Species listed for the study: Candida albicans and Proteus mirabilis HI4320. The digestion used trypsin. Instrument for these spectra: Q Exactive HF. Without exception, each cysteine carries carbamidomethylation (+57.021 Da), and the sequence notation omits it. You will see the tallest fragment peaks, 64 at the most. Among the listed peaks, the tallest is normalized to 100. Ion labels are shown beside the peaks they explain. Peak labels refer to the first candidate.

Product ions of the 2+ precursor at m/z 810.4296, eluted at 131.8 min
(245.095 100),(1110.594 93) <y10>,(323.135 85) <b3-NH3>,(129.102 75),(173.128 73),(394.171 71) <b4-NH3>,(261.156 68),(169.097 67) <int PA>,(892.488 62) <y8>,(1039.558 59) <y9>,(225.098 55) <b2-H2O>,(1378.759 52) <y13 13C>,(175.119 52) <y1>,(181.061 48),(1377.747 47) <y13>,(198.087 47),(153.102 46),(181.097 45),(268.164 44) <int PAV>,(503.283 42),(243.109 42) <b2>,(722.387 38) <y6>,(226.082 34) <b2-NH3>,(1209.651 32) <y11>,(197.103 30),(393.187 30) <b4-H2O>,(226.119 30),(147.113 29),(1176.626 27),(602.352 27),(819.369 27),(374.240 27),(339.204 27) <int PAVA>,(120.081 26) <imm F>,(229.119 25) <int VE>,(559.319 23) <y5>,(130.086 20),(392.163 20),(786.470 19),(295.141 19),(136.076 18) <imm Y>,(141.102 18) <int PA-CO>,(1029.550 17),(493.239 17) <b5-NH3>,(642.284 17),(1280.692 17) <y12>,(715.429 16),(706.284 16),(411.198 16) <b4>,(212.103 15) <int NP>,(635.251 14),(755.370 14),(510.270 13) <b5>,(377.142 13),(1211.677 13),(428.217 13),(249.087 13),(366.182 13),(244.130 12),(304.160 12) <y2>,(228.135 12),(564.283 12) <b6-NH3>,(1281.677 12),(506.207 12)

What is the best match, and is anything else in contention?
1. QNPAVAFGIYGVVER, probability 99%

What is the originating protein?
PTS system glucose-specific EIICB component (ptsG, B4F2E0, Proteus mirabilis), residues 189 to 203.

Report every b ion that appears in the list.
b2, b4 and b5.